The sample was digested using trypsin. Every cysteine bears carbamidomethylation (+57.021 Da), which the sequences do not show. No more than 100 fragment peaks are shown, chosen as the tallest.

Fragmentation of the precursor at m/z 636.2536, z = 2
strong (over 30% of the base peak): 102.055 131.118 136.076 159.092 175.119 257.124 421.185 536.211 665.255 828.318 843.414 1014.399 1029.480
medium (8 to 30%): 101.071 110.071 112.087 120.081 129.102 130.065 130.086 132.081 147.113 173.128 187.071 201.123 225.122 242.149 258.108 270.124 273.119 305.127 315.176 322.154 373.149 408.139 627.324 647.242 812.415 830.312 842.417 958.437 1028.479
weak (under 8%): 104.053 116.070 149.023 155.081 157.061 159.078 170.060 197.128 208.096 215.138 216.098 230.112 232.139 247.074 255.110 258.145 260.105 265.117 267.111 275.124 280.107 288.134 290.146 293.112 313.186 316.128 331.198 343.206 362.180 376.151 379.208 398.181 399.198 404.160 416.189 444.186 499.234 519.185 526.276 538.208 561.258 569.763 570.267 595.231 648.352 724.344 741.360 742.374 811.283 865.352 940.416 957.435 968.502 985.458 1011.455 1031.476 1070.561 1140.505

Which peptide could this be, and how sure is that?
AGEWYEDMDR (prob. 99%)

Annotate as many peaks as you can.
y(1) at 175.119, y(2) at 290.146, y(3) at 421.185, y(4) at 536.211, y(5) at 665.255, y(6) at 828.318, y(7) at 1014.399, b(3) at 258.108, b(4) at 444.186, y(2)-17 at 273.119, y(3)-17 at 404.160, y(4)-17 at 519.185, y(5)-18 at 647.242, a(2) at 101.071, a(3) at 230.112, a(4) at 416.189, internal GE-28 at 159.078, internal GE at 187.071, internal DM at 247.074, internal YE-28 at 265.117, internal EW-28 at 288.134, internal YE at 293.112, internal EW at 316.128, internal GEW at 373.149, internal YED at 408.139, immonium E at 102.055, immonium M at 104.053, immonium R-17 at 112.087, immonium Y at 136.076, immonium W at 159.092
Apparently also in the isolation window: IQADTNTFFGR/2 at m/z 635.31, with y(2) at 232.139, b(2) at 242.149, b(3) at 313.186, y(3) at 379.208, y(4) at 526.276, y(5) at 627.324, y(7) at 842.417, y(8) at 957.435, y(9) at 1028.479